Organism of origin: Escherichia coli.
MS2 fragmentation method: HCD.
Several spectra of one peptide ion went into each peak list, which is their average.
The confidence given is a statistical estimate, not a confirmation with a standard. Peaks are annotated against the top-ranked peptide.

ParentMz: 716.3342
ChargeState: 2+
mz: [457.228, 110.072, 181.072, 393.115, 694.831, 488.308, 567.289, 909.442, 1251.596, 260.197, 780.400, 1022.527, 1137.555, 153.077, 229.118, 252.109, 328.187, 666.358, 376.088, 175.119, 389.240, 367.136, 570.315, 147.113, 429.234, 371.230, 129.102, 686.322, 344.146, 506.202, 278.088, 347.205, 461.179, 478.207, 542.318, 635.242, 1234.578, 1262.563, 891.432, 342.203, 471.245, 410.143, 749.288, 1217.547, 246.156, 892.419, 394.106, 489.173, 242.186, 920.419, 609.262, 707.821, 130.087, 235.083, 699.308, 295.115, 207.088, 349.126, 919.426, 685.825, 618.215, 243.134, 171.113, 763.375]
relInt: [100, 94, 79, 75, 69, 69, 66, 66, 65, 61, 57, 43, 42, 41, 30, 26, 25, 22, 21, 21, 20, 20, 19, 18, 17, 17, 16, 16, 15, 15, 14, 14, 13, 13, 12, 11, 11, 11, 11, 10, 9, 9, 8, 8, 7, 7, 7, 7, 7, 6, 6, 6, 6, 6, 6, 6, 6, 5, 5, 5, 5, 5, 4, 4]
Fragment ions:
175.119 y1 +R
246.156 y2 +A
347.205 y3 +T
567.289 y5 +GY
666.358 y6 +V
780.400 y7 +N
909.442 y8 +E
1022.527 y9 +L
1137.555 y10 +D
1251.596 y11 +N
181.072 b1 +(+43.01)-H
295.115 b2 +N
410.143 b3 +D
763.375 y7-NH3
891.432 y8-H2O
892.419 y8-NH3
1234.578 y11-NH3
278.088 b2-NH3
393.115 b3-NH3
506.202 b4-NH3
635.242 b5-NH3
749.288 b6-NH3
153.077 a1
707.821 p-NH3++
229.118 internal DL
243.134 internal LE
110.072 imm H
First choice: (+43.01)-HNDLENVGYTAR, probability 99%
Mods: carbamylation on the N-terminus; Monoisotopic mass: 1430.6539 Da; Backbone bonds with an ion: 10 of 11; Species: Escherichia coli; Stretches of unproven order: G8-Y9